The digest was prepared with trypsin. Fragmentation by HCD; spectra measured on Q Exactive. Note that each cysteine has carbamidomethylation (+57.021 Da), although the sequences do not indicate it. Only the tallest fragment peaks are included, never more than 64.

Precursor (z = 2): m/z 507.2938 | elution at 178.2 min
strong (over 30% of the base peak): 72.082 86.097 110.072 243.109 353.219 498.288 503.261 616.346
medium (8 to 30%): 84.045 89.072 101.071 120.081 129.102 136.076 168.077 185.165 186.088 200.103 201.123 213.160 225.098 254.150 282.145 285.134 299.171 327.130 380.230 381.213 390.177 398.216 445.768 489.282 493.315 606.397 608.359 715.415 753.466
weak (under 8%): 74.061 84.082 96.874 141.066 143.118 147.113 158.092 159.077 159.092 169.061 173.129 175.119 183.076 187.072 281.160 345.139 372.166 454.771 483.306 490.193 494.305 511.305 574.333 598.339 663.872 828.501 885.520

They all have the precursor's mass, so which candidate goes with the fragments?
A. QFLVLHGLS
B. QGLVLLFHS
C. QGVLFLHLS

Chosen: B (QGLVLLFHS). The counts of b and y ions that match are 2 for A, 10 for B and 5 for C.

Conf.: firm, 99%
Fragment ions: immonium L/I at 86.10, immonium V at 72.08, immonium H at 110.07, p-H2O 2+ at 498.29, y2 at 243.11, y5 at 616.35, y4 at 503.26, y3 at 390.18, b3 at 299.17, b4-NH3 at 381.21, immonium F at 120.08, a1 at 101.07, y6 at 715.42, b7-H2O at 753.47, immonium Q-NH3 at 84.05, b6-H2O at 606.40, b2 at 186.09, y2-H2O at 225.10, int LV-CO at 185.17, b3-NH3 at 282.15, b2-H2O at 168.08, int FH at 285.13, b8-H2O 2+ at 445.77, int LFH at 398.22, b5-H2O at 493.32, b4-H2O at 380.23, int LV at 213.16, int LLFH at 511.31, y3-H2O at 372.17, b3-H2O at 281.16, b8 2+ at 454.77, b2-NH3 at 169.06, y5-H2O at 598.34, y7 at 828.50, a2 at 158.09, y8 at 885.52